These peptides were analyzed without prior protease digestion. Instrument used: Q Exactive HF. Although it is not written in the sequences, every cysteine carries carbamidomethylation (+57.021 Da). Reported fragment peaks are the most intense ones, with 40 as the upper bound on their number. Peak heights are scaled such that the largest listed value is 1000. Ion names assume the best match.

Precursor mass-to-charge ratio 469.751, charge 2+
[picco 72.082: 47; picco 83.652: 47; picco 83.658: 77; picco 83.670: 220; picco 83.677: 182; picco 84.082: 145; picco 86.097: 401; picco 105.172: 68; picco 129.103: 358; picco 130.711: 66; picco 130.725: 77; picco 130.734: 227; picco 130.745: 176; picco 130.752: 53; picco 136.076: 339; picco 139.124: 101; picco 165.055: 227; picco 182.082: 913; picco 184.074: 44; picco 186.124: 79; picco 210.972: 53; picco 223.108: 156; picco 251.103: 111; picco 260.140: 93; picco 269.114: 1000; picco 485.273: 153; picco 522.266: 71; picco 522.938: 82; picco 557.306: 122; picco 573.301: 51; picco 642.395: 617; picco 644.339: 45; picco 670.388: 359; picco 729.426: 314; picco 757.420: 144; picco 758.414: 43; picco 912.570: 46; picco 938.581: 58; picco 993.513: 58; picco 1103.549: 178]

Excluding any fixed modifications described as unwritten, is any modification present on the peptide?
No, nothing to report.

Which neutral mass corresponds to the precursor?
From (m/z − 1.00728) × 2 we get 937.487 Da.

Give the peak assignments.
269.11 [y2], 182.08 [y1], 642.40 [a7], 86.10 [immonium L/I], 670.39 [b7], 136.08 [immonium Y], 729.43 [a8], 84.08 [immonium K-NH3], 757.42 [b8], 557.31 [b6], 251.10 [y2-H2O], 186.12 [b2]

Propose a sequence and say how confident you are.
GKKGDAISY
Posterior probability: 99%
Other possibilities: -

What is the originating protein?
Calcium channel flower homolog (CACFD1, Q9UGQ2), residues 141 to 149.